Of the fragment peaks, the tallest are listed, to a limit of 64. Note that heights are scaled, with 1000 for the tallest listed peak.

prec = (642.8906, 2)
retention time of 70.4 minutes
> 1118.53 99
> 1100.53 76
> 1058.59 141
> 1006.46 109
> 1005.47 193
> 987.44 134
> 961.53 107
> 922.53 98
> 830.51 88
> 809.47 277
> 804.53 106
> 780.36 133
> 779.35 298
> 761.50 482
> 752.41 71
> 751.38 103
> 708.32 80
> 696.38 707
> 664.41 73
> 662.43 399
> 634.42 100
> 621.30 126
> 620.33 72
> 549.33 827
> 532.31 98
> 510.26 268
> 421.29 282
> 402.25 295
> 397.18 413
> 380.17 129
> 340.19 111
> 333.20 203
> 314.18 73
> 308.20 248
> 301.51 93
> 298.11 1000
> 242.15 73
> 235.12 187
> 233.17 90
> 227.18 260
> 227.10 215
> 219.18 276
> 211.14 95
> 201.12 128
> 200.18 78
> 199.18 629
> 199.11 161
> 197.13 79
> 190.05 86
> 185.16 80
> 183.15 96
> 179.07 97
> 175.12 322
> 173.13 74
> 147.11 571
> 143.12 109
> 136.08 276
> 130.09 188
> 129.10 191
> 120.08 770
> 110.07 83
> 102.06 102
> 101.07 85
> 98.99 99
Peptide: LLPPLLQIVC(triox)K - good, 90%
Elemental formula: C59H105N13O16S; Monoisotopic mass: 1283.7523 Da; Mass error: +11.2 ppm; Backbone bonds with an ion: 7 of 10; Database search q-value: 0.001; Organism: Homo sapiens; Precursor neutral mass: 1283.767 Da; Stretches of unproven order: L5-Q7
Peak identities:
- 101.07: Imm-Q
- 129.10: y1-18
- 130.09: y1-17
- 147.11: y1
- 199.18: a2
- 200.18: a2 13C
- 227.18: b2
- 298.11: y2
- 308.20: int(LPP)
- 397.18: y3
- 421.29: b4
- 510.26: y4
- 621.30: y5-17
- 662.43: int(PPLLQI)
- 961.53: y8
- 1058.59: y9

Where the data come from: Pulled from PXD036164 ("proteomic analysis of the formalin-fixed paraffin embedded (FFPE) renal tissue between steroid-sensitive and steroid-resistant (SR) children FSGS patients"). The sample was sourced from Homo sapiens. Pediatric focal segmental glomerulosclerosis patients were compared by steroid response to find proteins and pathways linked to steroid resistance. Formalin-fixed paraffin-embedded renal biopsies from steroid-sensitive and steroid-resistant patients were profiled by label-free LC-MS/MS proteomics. Recorded for this sample: material: kidney biopsy, formalin-fixed paraffin-embedded; clinical group: focal segmental glomerulosclerosis (children). Proteolytic enzyme: trypsin. Which instrument and fragmentation? Q Exactive HF and HCD.